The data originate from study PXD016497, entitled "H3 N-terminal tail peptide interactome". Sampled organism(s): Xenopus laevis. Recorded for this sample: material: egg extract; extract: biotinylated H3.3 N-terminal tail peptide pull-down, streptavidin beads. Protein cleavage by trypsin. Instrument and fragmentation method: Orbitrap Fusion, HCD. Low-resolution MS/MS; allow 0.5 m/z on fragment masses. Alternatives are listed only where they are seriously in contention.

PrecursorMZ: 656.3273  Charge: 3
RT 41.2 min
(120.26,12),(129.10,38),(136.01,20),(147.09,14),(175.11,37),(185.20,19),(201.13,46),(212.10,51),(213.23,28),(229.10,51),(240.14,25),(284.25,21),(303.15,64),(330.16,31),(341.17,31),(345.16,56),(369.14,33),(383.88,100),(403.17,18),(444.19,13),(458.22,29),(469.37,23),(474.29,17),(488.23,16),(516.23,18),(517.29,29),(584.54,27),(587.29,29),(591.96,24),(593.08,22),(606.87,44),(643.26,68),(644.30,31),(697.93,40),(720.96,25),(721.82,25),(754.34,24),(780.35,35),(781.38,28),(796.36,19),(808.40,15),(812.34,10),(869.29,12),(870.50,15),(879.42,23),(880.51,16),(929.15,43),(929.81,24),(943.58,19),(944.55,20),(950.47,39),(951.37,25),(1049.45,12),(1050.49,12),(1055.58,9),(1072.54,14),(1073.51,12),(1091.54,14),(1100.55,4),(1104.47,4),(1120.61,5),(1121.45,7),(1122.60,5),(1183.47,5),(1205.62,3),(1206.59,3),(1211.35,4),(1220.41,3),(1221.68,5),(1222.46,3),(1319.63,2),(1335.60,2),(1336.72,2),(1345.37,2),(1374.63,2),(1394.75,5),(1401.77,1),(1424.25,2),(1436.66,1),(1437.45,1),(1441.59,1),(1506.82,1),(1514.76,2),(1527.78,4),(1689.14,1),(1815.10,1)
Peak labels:
* 175.11 = y1
* 303.15 = y2
* 643.26 = y5
* 780.35 = y6
* 879.42 = y7
* 950.47 = y8
* 1049.45 = y9
* 1120.61 = y10
* 1221.68 = y11
* 1336.72 = y12
* 1506.82 = y14
* 754.34 = y14++
* 229.10 = b2
* 330.16 = b3
* 516.23 = y9-H2O++
* 444.19 = b4-NH3
* 201.13 = a2
* 644.30 = y5 13C
* 880.51 = y7 13C
* 951.37 = y8 13C
Likeliest peptide: VETMLGDTAVAVHPQDQR [99%]
Formula: C82H135N25O29S | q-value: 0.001 | Observed mass: 1965.960 Da | Order not fixed by the main ion series: V1-E2, L5-G6, P14-D16